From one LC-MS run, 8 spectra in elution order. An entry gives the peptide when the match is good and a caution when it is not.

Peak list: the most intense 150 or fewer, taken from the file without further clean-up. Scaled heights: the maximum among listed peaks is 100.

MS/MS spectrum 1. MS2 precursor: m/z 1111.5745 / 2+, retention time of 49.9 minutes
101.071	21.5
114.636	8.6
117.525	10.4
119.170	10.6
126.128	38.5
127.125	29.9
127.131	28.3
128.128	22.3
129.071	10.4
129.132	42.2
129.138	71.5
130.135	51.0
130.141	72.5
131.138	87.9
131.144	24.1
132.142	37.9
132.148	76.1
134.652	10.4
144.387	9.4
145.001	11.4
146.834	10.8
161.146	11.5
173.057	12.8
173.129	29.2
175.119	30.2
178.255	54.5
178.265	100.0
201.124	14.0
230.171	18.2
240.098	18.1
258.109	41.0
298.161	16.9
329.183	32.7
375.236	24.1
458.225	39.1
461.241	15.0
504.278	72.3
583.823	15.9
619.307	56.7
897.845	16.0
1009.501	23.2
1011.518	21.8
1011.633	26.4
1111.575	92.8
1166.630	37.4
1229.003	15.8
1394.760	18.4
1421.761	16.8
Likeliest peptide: SIQEIQELDK(tmtpro)DDESLR
Conf.: almost certain
Also possible: none found
Precursor mass error: -2.4 ppm
Bond coverage: 9 of 15
Order taken from the database: S1-I2, I5-E7, L8-D9, K10-D11, S14-L15
Peak assignments:
* 101.071 = Imm-Q
* 126.128 = tag reporter
* 127.125 = tag reporter
* 127.131 = tag reporter
* 128.128 = tag reporter
* 129.132 = tag reporter
* 129.138 = tag reporter
* 130.135 = tag reporter
* 130.141 = tag reporter
* 131.138 = tag reporter
* 131.144 = tag reporter
* 132.142 = tag reporter
* 132.148 = tag reporter
* 173.129 = a2
* 175.119 = y1
* 201.124 = b2
* 240.098 = internal-QE-H2O
* 258.109 = internal-QE
* 329.183 = b3
* 375.236 = y3
* 458.225 = b4
* 504.278 = y4
* 619.307 = y5
* 1011.518 = y14 2+
* 1111.575 = precursor 2+
* 1166.630 = y7
* 1394.760 = y9

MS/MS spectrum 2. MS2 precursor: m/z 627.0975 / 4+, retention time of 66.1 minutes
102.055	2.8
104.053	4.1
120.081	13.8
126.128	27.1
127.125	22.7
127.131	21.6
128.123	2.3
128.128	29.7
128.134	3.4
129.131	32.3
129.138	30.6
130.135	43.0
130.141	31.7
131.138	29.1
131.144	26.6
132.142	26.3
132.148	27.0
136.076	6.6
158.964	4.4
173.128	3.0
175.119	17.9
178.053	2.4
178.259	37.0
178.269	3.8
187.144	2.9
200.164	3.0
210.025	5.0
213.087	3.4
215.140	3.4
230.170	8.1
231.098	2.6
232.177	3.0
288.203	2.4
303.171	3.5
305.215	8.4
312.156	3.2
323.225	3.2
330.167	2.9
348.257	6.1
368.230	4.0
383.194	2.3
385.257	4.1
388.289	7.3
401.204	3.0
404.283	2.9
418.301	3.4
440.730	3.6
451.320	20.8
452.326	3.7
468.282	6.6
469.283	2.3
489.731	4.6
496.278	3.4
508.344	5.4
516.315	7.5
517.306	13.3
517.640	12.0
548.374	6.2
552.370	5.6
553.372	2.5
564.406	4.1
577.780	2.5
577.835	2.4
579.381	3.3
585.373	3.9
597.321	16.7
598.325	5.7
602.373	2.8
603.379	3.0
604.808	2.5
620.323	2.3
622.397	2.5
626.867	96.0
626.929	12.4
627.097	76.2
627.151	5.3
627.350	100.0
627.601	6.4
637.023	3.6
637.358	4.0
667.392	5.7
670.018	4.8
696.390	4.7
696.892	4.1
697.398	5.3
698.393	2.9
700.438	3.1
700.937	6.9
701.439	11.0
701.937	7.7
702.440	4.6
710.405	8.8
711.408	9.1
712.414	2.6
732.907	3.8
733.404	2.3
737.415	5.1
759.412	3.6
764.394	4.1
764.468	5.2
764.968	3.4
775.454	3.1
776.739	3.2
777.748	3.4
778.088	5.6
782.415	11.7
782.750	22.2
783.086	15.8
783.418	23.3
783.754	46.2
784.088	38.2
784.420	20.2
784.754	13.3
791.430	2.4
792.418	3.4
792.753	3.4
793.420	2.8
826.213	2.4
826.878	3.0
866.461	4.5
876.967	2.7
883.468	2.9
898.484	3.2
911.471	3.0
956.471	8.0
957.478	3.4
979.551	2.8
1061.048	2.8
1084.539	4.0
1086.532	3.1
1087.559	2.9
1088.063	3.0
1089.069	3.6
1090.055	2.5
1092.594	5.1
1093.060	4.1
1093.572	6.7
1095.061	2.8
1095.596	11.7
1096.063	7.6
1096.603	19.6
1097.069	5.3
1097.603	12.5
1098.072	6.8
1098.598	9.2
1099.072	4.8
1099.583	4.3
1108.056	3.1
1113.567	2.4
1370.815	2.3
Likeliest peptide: no reliable match

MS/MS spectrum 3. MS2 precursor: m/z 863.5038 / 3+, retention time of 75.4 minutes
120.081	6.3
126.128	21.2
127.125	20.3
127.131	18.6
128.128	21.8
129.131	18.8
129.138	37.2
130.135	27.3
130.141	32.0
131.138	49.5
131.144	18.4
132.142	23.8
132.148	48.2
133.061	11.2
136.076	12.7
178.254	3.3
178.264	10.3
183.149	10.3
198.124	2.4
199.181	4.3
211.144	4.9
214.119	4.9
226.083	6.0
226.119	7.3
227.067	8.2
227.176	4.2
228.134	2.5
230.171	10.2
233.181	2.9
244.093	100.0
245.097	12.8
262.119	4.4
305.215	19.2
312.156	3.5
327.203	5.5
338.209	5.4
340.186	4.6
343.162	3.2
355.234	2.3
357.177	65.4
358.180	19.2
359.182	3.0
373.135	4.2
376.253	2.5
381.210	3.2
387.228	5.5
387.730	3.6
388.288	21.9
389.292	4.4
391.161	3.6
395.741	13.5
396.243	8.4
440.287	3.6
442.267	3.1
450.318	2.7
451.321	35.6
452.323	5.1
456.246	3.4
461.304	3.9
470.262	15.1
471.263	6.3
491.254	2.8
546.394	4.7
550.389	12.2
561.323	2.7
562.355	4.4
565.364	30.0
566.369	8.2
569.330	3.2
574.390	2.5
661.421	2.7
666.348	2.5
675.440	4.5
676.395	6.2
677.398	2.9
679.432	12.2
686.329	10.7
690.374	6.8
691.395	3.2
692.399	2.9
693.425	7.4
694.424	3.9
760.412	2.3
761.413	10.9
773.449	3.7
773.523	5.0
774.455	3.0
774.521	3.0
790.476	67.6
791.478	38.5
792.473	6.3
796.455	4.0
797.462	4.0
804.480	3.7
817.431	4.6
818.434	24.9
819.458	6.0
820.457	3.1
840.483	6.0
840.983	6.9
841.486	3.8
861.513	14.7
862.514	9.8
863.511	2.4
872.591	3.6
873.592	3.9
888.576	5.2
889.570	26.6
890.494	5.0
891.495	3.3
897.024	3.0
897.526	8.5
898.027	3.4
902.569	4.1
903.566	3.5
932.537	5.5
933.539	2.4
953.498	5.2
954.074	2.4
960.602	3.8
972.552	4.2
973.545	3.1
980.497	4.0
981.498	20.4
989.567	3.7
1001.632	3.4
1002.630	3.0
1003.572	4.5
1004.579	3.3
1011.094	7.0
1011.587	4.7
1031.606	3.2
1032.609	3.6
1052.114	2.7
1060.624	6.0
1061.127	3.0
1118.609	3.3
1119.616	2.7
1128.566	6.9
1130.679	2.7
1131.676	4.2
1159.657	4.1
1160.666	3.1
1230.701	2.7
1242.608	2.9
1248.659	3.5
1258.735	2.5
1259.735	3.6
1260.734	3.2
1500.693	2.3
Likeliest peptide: DQLIVNLLK(tmtpro)EEQAPQNK(tmtpro)
Conf.: almost certain
Also possible: none found
Precursor mass error: +2.5 ppm
Bond coverage: 13 of 16
Order taken from the database: D1-Q2, N6-L7, K9-E10
Peak assignments:
* 126.128 = tag reporter
* 127.125 = tag reporter
* 127.131 = tag reporter
* 128.128 = tag reporter
* 129.131 = tag reporter
* 129.138 = tag reporter
* 130.135 = tag reporter
* 130.141 = tag reporter
* 131.138 = tag reporter
* 131.144 = tag reporter
* 132.142 = tag reporter
* 132.148 = tag reporter
* 198.124 = internal-PQ-CO
* 199.181 = internal-LI-CO
* 214.119 = internal-VN
* 226.083 = b2-H2O
* 226.119 = internal-PQ
* 227.067 = b2-NH3
* 227.176 = internal-LI
* 228.134 = internal-NL
* 244.093 = b2
* 245.097 = b2 iso1
* 305.215 = tag ion
* 327.203 = internal-IVN
* 355.234 = internal-QLI
* 357.177 = b3
* 358.180 = b3 iso1
* 359.182 = b3 iso2
* 387.228 = y4-NH3 2+
* 387.730 = y4-NH3 2+ iso1
* 395.741 = y4 2+
* 396.243 = y4 2+ iso1
* 440.287 = internal-LIVN
* 442.267 = a4
* 451.321 = y1
* 452.323 = y1 iso1
* 470.262 = b4
* 471.263 = b4 iso1
* 546.394 = internal-LK(tmtpro)
* 562.355 = internal-K(tmtpro)E
* 565.364 = y2
* 566.369 = y2 iso1
* 569.330 = b5
* 666.348 = b6-NH3
* 675.440 = internal-LK(tmtpro)E
* 676.395 = y3-NH3
* 677.398 = y3-NH3 iso1
* 691.395 = internal-K(tmtpro)EE
* 692.399 = internal-K(tmtpro)EE iso1
* 693.425 = y3
* 694.424 = y3 iso1
* 773.449 = y4-NH3
* 773.523 = internal-NLLK(tmtpro)
* 774.455 = y4-NH3 iso1
* 774.521 = internal-NLLK(tmtpro) iso1
* 790.476 = y4
* 791.478 = y4 iso1
* 796.455 = b7
* 797.462 = b7 iso1
* 804.480 = internal-LK(tmtpro)EE
* 819.458 = internal-K(tmtpro)EEQ
* 820.457 = internal-K(tmtpro)EEQ iso1
* 840.483 = y9 2+
* 840.983 = y9 2+ iso1
* 841.486 = y9 2+ iso2
* 861.513 = y5
* 862.514 = y5 iso1
* 863.511 = y5 iso2
* 897.024 = y10 2+
* 972.552 = y6-NH3
* 989.567 = y6
* 1003.572 = b15-H2O 2+
* 1118.609 = y7
* 1119.616 = y7 iso1

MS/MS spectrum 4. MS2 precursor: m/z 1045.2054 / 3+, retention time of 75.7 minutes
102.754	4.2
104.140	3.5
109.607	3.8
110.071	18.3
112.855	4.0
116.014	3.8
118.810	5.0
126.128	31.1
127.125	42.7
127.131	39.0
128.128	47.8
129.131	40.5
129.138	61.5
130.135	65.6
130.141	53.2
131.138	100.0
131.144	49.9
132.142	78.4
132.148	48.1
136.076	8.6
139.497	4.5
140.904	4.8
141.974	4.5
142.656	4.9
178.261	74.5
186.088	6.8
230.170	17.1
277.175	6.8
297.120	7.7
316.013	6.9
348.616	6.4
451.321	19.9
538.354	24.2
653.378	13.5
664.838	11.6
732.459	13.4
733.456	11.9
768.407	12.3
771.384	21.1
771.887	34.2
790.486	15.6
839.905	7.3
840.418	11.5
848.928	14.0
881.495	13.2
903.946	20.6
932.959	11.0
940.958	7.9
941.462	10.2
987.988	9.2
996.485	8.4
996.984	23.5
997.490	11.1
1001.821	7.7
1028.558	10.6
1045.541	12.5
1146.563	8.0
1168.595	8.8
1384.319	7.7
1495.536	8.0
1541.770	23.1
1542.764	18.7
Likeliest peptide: (tmtpro)-TREYFYYVDHQGQLFLDDSK(tmtpro) picked at isotope +1
Conf.: almost certain
Also possible: none found
Bond coverage: 10 of 19
Order taken from the database: T1-D9, G12-Q13
Peak assignments:
* 110.071 = Imm-H
* 126.128 = tag reporter
* 127.125 = tag reporter
* 127.131 = tag reporter
* 128.128 = tag reporter
* 129.131 = tag reporter
* 129.138 = tag reporter
* 130.135 = tag reporter
* 130.141 = tag reporter
* 131.138 = tag reporter
* 131.144 = tag reporter
* 132.142 = tag reporter
* 132.148 = tag reporter
* 136.076 = Imm-Y
* 451.321 = y1
* 538.354 = y2
* 653.378 = y3
* 768.407 = y4
* 771.384 = b9 2+
* 771.887 = b9 2+ iso1
* 839.905 = b10 2+
* 881.495 = y5
* 903.946 = b11 2+
* 996.485 = b13 2+
* 996.984 = b13 2+ iso1
* 997.490 = b13 2+ iso2
* 1028.558 = y6
* 1541.770 = b9
* 1542.764 = b9 iso1

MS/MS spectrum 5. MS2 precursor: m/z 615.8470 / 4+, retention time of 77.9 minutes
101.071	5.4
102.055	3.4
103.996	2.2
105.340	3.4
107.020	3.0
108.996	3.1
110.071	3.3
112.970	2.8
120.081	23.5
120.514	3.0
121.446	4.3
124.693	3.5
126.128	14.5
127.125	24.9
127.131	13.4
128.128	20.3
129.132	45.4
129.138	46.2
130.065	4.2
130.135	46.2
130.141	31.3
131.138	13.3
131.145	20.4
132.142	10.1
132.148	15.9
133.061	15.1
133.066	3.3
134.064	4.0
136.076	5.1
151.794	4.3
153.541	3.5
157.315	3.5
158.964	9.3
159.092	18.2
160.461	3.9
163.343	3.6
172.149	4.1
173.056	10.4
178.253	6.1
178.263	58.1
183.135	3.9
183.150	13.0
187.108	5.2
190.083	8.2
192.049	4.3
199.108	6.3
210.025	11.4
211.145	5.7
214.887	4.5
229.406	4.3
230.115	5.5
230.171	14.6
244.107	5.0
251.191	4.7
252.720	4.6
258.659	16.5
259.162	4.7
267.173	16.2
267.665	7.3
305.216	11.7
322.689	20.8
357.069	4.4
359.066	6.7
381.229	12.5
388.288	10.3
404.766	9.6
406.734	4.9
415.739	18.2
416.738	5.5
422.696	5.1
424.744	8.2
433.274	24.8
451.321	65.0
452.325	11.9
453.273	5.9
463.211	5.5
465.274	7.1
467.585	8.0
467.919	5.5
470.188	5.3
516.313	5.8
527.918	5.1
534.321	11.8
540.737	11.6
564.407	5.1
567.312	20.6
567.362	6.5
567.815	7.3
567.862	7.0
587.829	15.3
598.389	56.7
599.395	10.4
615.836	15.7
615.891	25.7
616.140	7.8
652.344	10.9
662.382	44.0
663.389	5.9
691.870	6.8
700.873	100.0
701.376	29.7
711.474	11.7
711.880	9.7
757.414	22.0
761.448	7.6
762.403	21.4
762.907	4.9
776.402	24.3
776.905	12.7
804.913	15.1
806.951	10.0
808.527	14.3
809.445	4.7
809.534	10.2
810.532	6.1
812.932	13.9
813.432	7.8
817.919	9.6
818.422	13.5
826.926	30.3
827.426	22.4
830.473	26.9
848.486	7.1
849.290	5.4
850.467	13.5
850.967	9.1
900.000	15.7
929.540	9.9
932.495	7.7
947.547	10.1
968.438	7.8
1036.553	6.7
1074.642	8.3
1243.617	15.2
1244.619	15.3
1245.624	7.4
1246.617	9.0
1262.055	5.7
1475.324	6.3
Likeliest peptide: (tmtpro)-QTQVSVLPEGGETPLFK(tmtpro) + a sodium ion in place of a proton (+21.982 Da) (site open)
Conf.: highly likely
Also possible: none found
Peak assignments:
* 101.071 = Imm-Q
* 102.055 = Imm-E
* 120.081 = Imm-F
* 126.128 = tag reporter
* 127.125 = tag reporter
* 127.131 = tag reporter
* 128.128 = tag reporter
* 129.132 = tag reporter
* 129.138 = tag reporter
* 130.135 = tag reporter
* 130.141 = tag reporter
* 131.138 = tag reporter
* 131.145 = tag reporter
* 132.142 = tag reporter
* 132.148 = tag reporter
* 183.150 = internal-LP-CO
* 187.108 = internal-VS
* 199.108 = internal-TP
* 211.145 = internal-LP
* 230.115 = internal-TQ
* 305.216 = tag ion
* 404.766 = y4 2+
* 433.274 = b1
* 451.321 = y1
* 452.325 = y1 iso1
* 516.313 = b2-H2O
* 534.321 = b2
* 598.389 = y2
* 599.395 = y2 iso1
* 652.344 = y9 2+
* 662.382 = b3
* 663.389 = b3 iso1
* 691.870 = y10-H2O 2+
* 700.873 = y10 2+
* 701.376 = y10 2+ iso1
* 711.474 = y3
* 757.414 = y11 2+
* 761.448 = b4
* 806.951 = y12 2+
* 808.527 = y4
* 809.534 = y4 iso1
* 810.532 = y4 iso2
* 830.473 = b5-H2O
* 848.486 = b5
* 850.467 = y13 2+
* 850.967 = y13 2+ iso1
* 900.000 = y14 2+
* 929.540 = b6-H2O
* 947.547 = b6

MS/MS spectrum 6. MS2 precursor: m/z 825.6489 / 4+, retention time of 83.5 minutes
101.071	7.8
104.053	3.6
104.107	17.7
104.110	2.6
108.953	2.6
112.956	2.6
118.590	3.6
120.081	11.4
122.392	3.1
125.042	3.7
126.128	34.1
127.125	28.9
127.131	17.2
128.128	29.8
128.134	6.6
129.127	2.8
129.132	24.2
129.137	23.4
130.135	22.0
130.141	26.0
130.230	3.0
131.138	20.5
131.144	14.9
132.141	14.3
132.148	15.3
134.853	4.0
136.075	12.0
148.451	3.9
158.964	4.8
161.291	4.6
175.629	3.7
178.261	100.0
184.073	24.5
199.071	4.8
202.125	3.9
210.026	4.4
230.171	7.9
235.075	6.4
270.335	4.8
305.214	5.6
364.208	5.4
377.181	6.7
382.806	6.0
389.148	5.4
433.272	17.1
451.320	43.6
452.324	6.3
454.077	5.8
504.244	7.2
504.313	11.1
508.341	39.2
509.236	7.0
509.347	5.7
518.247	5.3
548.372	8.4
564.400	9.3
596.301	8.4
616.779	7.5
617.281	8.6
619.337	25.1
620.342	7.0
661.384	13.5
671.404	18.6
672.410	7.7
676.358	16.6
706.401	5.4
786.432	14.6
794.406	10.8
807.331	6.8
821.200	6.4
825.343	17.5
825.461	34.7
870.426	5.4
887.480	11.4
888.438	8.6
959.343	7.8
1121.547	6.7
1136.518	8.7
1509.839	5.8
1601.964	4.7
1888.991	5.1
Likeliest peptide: (tmtpro)-QADGPDM(ox)QSLFTQ(deam)YFQSMTEYGK(tmtpro) picked at isotope +2
Conf.: less likely
Also possible: (tmtpro)-QADGPDM(ox)Q(deam)SLFTQYFQSMTEYGK(tmtpro) picked at isotope +2 (less likely); (tmtpro)-QADGPDM(ox)QSLFTQYFQ(deam)SMTEYGK(tmtpro) picked at isotope +2 (less likely); (tmtpro)-QADGPDMQSLFTQYFQSM(ox)TEYGK(tmtpro) picked at isotope +3 (less likely)
Peak assignments for the first candidate:
* 101.071 = Imm-Q
* 104.053 = Imm-M
* 120.081 = Imm-F
* 126.128 = tag reporter
* 127.125 = tag reporter
* 127.131 = tag reporter
* 128.128 = tag reporter
* 128.134 = tag reporter
* 129.127 = tag reporter
* 129.132 = tag reporter
* 129.137 = tag reporter
* 130.135 = tag reporter
* 130.141 = tag reporter
* 131.138 = tag reporter
* 131.144 = tag reporter
* 132.141 = tag reporter
* 132.148 = tag reporter
* 136.075 = Imm-Y
* 305.214 = tag ion
* 433.272 = b1
* 451.320 = y1
* 452.324 = y1 iso1
* 504.313 = b2
* 508.341 = y2
* 509.347 = y2 iso1
* 619.337 = b3
* 620.342 = b3 iso1
* 671.404 = y3
* 672.410 = y3 iso1
* 676.358 = b4
* 870.426 = b6-H2O
* 888.438 = b6

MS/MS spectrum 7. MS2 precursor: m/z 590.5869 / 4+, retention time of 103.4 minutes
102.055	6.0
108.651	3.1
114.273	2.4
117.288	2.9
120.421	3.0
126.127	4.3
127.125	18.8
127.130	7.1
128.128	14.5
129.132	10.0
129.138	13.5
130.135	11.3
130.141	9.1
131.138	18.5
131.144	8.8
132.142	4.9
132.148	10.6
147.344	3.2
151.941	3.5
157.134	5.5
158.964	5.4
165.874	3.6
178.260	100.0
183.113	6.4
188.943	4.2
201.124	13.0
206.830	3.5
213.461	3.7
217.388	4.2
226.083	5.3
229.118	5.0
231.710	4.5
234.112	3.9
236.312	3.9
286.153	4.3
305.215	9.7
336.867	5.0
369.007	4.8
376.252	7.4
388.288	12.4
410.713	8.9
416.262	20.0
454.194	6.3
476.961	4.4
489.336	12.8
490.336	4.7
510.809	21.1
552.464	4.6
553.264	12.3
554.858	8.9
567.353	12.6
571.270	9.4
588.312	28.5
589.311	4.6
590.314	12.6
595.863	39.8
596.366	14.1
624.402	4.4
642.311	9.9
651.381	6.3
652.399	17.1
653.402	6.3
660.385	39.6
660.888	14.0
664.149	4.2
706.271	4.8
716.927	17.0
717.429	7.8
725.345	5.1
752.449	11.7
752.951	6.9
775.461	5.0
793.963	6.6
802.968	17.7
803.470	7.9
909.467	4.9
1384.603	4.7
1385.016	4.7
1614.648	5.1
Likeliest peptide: EVENVAITALEGLK(tmtpro)GDLAGR
Conf.: almost certain
Also possible: none found
Precursor mass error: +4.5 ppm
Bond coverage: 12 of 19
Order taken from the database: E1-V2, E3-V5, G15-D16, L17-R20
Peak assignments:
* 102.055 = a1
* 126.127 = tag reporter
* 127.125 = tag reporter
* 127.130 = tag reporter
* 128.128 = tag reporter
* 129.132 = tag reporter
* 129.138 = tag reporter
* 130.135 = tag reporter
* 130.141 = tag reporter
* 131.138 = tag reporter
* 131.144 = tag reporter
* 132.142 = tag reporter
* 132.148 = tag reporter
* 201.124 = a2
* 229.118 = b2
* 286.153 = y3-NH3
* 305.215 = tag ion
* 416.262 = y4
* 454.194 = b4-H2O
* 510.809 = y7 2+
* 553.264 = b5-H2O
* 567.353 = y8 2+
* 571.270 = b5
* 588.312 = y6
* 589.311 = y6 iso1
* 595.863 = y9 2+
* 596.366 = y9 2+ iso1
* 642.311 = b6
* 651.381 = y10-H2O 2+
* 660.385 = y10 2+
* 660.888 = y10 2+ iso1
* 716.927 = y11 2+
* 717.429 = y11 2+ iso1
* 752.449 = y12 2+
* 752.951 = y12 2+ iso1
* 793.963 = y13-H2O 2+
* 802.968 = y13 2+
* 803.470 = y13 2+ iso1
* 909.467 = b9-H2O

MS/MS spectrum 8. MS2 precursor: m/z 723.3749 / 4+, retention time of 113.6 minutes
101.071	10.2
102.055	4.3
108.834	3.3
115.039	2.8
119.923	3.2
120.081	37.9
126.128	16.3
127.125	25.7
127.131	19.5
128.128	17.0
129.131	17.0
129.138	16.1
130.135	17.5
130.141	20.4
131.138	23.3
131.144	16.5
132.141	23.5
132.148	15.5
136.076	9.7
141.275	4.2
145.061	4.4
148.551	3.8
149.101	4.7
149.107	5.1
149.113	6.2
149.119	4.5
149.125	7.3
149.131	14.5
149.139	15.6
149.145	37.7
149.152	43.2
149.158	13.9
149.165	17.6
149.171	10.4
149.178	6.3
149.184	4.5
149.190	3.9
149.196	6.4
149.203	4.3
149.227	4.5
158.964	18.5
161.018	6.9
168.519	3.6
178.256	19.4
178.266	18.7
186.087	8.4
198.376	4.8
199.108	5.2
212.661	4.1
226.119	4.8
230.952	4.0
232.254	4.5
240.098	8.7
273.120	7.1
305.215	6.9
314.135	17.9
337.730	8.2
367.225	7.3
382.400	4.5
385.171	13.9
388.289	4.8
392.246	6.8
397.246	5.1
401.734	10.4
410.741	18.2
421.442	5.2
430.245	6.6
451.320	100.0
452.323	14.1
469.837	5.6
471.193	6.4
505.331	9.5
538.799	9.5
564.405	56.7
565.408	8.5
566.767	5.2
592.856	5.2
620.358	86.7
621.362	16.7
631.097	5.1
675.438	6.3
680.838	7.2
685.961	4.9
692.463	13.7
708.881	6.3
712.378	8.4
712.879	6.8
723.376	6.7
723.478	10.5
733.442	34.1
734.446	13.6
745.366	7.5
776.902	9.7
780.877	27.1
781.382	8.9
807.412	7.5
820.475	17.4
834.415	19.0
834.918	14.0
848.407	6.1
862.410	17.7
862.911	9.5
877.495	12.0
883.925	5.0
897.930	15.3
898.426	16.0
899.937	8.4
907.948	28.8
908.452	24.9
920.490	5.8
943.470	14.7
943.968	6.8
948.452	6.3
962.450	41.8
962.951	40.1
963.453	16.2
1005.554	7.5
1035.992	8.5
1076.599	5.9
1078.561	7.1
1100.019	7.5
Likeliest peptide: no reliable match

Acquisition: Origin (species): Mus musculus. Recorded for this sample: material: heart. The protease here was trypsin. Acquired on Orbitrap Fusion Lumos with HCD.